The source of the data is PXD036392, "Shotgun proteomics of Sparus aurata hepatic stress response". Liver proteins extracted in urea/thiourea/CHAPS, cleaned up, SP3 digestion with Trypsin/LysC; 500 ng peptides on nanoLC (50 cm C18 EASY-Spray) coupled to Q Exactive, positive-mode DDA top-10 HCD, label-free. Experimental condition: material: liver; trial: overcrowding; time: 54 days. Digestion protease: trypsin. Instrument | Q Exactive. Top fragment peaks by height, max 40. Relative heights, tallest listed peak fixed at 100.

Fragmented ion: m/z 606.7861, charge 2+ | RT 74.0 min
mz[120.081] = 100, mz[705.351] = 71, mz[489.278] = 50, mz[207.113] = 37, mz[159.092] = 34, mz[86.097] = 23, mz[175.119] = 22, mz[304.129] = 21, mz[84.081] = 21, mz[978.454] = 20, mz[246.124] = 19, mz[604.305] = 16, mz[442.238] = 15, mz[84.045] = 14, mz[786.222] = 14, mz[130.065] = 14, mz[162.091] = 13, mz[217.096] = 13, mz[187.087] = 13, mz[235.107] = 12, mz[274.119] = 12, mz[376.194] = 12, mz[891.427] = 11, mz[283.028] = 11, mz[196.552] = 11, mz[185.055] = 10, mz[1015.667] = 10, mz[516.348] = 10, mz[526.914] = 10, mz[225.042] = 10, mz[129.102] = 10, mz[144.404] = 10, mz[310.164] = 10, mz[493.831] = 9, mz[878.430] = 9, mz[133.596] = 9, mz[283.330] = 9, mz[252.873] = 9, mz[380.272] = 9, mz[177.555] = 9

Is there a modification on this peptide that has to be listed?
No, none to report.

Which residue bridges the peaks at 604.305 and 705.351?
The residue matching the gap of 101.046 is threonine (T), residue mass 101.048.

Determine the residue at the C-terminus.
R (arginine).

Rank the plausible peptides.
#1 FSSWTDLSNR	confident

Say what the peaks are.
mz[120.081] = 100 F immonium, mz[705.351] = 71 y6, mz[489.278] = 50 y4, mz[207.113] = 37 a2, mz[159.092] = 34 W immonium, mz[86.097] = 23 L/I immonium, mz[175.119] = 22 y1, mz[304.129] = 21 b3-H2O, mz[84.081] = 21 ?, mz[978.454] = 20 y8, mz[246.124] = 19 internal SW-CO, mz[604.305] = 16 y5, mz[442.238] = 15 ?, mz[84.045] = 14 ?, mz[786.222] = 14 ?, mz[130.065] = 14 ?, mz[162.091] = 13 ?, mz[217.096] = 13 b2-H2O, mz[187.087] = 13 ?, mz[235.107] = 12 b2, mz[274.119] = 12 internal SW, mz[376.194] = 12 y3, mz[891.427] = 11 y7, mz[283.028] = 11 ?, mz[196.552] = 11 ?, mz[185.055] = 10 ?, mz[1015.667] = 10 ?, mz[516.348] = 10 ?, mz[526.914] = 10 ?, mz[225.042] = 10 ?, mz[129.102] = 10 ?, mz[144.404] = 10 ?, mz[310.164] = 10 ?, mz[493.831] = 9 ?, mz[878.430] = 9 ?, mz[133.596] = 9 ?, mz[283.330] = 9 ?, mz[252.873] = 9 ?, mz[380.272] = 9 ?, mz[177.555] = 9 ?

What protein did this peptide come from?
Epoxide hydrolase 1 (LOC115596303, A0A671YVR0), residues 477 to 486.

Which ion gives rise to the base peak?
The peak at m/z 120.081 is F immonium: the immonium ion of phenylalanine.